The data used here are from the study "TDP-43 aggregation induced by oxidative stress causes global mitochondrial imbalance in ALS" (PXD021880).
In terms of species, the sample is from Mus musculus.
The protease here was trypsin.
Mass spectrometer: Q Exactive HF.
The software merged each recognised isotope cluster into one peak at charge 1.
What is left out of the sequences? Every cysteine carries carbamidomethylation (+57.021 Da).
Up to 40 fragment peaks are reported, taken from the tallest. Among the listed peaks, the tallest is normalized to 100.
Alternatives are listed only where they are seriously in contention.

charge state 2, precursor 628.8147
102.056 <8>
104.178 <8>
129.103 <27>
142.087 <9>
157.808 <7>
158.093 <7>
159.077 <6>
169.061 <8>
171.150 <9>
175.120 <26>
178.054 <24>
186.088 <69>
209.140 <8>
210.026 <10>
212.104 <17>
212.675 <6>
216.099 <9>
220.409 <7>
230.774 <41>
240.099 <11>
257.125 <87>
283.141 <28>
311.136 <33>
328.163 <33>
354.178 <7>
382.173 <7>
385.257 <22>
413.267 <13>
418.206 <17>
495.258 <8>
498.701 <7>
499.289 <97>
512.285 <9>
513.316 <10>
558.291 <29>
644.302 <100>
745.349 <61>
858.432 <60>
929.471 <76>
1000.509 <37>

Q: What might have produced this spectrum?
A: ANAAALTPEQRD
Reliability: firm

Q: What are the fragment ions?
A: y3 418.206, y5 644.302, y6 745.349, y7 858.432, y8 929.471, y9 1000.509, b2 186.088, b3 257.125, b4 328.163, b6 512.285, b2-NH3 169.061, b3-NH3 240.099, b4-NH3 311.136, b5-NH3 382.173, b6-NH3 495.258, a2 158.093, E immonium 102.056

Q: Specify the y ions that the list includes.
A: y3, y5, y6, y7, y8 and y9.